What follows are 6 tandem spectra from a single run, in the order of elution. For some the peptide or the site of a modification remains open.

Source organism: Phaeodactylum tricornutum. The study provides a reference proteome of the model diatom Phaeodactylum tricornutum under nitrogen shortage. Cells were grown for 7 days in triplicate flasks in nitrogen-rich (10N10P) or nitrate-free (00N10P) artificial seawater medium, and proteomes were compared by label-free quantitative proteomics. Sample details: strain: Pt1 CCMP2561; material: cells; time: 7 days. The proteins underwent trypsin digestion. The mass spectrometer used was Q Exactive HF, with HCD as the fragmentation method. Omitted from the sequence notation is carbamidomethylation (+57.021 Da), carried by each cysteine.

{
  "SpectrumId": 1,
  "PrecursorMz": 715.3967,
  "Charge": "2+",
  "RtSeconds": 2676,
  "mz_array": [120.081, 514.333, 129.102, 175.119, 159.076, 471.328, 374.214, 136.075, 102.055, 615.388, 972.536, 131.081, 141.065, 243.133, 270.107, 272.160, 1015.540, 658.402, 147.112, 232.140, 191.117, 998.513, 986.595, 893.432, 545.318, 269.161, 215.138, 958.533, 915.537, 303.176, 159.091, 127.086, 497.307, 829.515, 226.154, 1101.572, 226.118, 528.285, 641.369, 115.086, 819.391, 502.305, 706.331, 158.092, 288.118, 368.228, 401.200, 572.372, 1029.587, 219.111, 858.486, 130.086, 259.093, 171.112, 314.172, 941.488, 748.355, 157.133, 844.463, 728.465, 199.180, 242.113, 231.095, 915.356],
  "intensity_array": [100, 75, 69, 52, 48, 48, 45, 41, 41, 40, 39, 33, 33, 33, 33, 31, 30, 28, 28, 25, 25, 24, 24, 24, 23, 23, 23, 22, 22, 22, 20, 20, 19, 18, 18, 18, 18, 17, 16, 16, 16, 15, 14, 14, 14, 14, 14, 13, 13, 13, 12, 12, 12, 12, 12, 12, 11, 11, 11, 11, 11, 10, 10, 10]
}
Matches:
  (ac)-ALSSNKAGLAGSRR (prob. 50%)
  something unlisted (prob. 50%)
Identified fragments: 158.092 = y1-17; 175.119 = y1; 314.172 = b3; 401.200 = b4; 915.537 = y9; 1029.587 = y10

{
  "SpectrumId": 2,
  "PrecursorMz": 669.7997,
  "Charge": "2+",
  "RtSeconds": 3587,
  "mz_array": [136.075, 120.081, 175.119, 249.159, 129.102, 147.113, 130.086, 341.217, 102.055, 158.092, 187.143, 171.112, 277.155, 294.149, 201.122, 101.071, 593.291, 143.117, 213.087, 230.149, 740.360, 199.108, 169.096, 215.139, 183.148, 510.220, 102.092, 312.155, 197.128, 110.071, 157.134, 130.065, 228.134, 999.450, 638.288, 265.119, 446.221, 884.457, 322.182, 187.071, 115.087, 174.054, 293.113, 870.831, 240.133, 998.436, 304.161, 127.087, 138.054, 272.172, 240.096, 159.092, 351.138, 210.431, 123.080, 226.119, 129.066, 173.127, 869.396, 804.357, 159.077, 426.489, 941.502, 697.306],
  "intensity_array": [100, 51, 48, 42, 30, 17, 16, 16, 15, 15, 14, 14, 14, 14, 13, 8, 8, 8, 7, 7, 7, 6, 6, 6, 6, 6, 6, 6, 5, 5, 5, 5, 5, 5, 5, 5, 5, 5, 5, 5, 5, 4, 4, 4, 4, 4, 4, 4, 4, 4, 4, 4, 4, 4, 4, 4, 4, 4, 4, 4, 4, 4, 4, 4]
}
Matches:
  LYEEFFSEM(ox)K (prob. 55%)
  something unlisted (prob. 45%)
Identified fragments: 102.055 = imm E; 120.081 = imm F; 129.102 = y1-18; 130.086 = y1-17; 136.075 = imm Y; 147.113 = y1; 230.149 = y2-64; 249.159 = a2; 277.155 = b2; 294.149 = y2; 446.221 = y4-64; 510.220 = y4; 593.291 = y5-64; 740.360 = y6-64; 804.357 = y6

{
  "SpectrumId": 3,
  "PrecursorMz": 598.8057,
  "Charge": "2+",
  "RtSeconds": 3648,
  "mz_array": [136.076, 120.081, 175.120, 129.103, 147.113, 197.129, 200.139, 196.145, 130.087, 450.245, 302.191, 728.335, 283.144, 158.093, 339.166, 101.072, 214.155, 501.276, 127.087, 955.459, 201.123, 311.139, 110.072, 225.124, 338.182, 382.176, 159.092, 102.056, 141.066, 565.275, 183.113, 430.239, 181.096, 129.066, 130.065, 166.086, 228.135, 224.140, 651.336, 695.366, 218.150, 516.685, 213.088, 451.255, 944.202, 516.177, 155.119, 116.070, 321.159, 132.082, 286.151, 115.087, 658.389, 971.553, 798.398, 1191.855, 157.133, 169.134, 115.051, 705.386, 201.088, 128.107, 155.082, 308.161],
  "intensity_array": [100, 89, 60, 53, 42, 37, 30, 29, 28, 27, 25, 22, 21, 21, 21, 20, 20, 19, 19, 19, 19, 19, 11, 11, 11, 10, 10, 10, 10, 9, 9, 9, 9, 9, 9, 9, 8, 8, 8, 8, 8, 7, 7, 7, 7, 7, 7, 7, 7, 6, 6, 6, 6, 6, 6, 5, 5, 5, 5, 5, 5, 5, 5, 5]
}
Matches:
  QLNLYDFQR (prob. 90%)
Identified fragments: 101.072 = a1; 120.081 = imm F; 136.076 = imm Y; 158.093 = y1-17; 175.120 = y1; 200.139 = int LN-28; 214.155 = a2; 224.140 = b2-18; 225.124 = b2-17; 228.135 = int LN; 283.144 = y4^2+; 286.151 = y2-17; 338.182 = b3-18; 339.166 = b3-17; 450.245 = y3; 565.275 = y4; 728.335 = y5; 955.459 = y7

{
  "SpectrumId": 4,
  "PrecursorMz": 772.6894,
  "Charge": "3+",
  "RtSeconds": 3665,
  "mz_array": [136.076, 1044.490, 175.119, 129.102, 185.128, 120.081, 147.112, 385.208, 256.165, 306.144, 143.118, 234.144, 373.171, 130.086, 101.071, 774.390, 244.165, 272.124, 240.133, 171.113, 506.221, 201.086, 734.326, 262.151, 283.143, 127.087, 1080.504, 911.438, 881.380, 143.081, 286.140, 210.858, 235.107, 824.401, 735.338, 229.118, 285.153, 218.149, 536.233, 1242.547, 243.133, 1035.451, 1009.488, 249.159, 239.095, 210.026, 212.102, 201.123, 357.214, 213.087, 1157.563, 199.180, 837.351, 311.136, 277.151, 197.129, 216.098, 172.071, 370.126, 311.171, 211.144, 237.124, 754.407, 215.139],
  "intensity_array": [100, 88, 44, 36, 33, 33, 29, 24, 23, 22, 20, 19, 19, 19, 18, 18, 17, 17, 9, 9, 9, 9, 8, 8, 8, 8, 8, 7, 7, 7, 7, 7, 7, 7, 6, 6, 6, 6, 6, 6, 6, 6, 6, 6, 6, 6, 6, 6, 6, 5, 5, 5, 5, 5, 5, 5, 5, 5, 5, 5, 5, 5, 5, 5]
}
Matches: no confident match

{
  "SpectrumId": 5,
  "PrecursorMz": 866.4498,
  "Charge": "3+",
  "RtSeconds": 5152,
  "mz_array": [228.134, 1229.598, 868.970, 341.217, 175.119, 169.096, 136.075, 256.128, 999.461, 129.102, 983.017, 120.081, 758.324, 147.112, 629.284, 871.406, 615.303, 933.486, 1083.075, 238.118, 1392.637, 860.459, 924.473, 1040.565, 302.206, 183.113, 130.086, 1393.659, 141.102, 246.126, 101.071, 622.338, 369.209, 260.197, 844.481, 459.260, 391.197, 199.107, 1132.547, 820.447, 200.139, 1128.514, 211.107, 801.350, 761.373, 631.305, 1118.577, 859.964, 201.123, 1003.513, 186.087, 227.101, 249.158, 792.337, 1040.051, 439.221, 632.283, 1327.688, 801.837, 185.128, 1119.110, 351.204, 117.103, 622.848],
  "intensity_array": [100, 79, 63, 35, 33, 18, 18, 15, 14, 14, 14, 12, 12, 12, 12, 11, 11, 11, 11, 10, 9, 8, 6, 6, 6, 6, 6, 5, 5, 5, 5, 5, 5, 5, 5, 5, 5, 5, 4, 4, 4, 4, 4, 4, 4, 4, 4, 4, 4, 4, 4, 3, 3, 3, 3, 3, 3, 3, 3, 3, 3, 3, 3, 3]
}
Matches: none found

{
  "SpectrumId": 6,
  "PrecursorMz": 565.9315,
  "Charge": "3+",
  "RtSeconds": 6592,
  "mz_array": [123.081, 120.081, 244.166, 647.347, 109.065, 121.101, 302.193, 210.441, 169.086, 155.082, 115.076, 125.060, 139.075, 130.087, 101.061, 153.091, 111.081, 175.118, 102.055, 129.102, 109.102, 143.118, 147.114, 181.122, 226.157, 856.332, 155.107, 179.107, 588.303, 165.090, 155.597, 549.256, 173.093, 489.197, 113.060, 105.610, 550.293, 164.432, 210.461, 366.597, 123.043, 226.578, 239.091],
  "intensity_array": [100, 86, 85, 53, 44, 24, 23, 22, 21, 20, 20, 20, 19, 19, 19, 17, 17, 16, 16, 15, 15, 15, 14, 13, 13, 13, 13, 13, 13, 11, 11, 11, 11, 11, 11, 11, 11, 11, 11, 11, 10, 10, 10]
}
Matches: no confident match